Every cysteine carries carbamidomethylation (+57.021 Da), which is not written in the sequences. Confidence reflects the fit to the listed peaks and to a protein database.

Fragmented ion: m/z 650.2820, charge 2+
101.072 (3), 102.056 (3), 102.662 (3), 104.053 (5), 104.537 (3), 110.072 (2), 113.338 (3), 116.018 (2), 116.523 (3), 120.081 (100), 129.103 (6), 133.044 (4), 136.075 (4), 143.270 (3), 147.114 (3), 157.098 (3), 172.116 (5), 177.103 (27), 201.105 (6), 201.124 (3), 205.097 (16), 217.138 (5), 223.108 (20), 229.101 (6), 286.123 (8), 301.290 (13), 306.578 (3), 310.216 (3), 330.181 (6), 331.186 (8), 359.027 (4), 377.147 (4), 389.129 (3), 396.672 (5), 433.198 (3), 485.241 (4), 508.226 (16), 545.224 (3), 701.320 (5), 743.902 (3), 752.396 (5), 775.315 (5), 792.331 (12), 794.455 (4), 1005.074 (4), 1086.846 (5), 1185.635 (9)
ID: VGVNDFCPMGFG
Reliability: 0.70
Close rivals: -
Interpreted peaks: 104.053 -> imm. M; 120.081 -> imm. F; 129.103 -> a2; 133.044 -> imm. C(cam); 157.098 -> b2; 201.105 -> internal-PM-CO; 205.097 -> y2-H2O; 223.108 -> y2; 229.101 -> internal-PM; 286.123 -> internal-PMG; 377.147 -> internal-NDF; 485.241 -> b5; 508.226 -> y5; 775.315 -> b7-NH3; 792.331 -> b7

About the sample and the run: Sample from Homo sapiens. Sample conditions: material: articular cartilage; clinical group: normal (Collins grade 0-1); treatment: no treatment; time: 21 days culture; medium: low-glucose phenol red-free DMEM. Protein digestion was performed with trypsin. These are HCD spectra acquired on Q Exactive HF-X.